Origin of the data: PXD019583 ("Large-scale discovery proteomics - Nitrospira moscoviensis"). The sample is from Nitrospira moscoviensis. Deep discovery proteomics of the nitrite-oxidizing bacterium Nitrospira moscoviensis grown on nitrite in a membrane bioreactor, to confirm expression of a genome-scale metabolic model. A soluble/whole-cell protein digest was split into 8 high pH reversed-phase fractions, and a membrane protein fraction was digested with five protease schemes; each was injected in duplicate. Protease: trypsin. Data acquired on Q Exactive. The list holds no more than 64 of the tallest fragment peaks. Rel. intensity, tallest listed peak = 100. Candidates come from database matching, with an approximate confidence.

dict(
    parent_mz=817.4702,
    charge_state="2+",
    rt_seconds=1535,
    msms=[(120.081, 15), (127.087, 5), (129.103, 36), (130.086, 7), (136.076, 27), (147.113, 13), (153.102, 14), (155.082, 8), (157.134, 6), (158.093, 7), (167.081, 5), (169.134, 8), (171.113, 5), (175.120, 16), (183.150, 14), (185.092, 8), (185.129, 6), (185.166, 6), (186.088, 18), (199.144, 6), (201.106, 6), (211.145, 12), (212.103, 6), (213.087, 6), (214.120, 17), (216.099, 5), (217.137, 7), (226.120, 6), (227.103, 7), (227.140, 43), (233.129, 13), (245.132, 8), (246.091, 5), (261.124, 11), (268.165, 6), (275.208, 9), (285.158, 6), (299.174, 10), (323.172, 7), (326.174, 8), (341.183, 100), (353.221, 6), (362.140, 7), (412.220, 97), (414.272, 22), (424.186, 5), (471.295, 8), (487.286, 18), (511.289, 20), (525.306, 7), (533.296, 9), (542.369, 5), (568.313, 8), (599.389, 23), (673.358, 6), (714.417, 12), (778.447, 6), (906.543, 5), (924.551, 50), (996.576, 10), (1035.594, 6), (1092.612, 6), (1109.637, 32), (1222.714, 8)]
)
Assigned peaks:
mz,ion
147.113,y1
414.272,y4
542.369,y5
599.389,y6
714.417,y7
924.551,y9
1109.637,y11
1222.714,y12
227.140,b2
341.183,b3
412.220,b4
525.306,b5
129.103,y1-H2O
130.086,y1-NH3
906.543,y9-H2O
1035.594,y10-NH3
1092.612,y11-NH3
323.172,b3-H2O
199.144,a2
127.087,int. GP-CO
155.082,int. GP
157.134,int. AI-CO
158.093,int. NA-CO
171.113,int. IG
183.150,int. PI-CO
185.129,int. AI
186.088,int. NA
211.145,int. PI
214.120,int. VN
226.120,int. QP
268.165,int. GPI
285.158,int. VNA
299.174,int. NAI
326.174,int. PID
511.289,int. PIDGK
568.313,int. PIDGKG
Best candidate: [Formyl]-VVNAIGQPIDGKGPIK
Posterior probability: 90%
Mods: formylation on the N-terminus | Calculated monoisotopic mass: 1632.9199 Da | Precursor mass error: +3.6 ppm | Share of listed intensity explained: 71% | Protein's organism: Nitrospira moscoviensis | Residues the ladder does not order: V1-V2, G6-Q7, P8-I9, G13-I15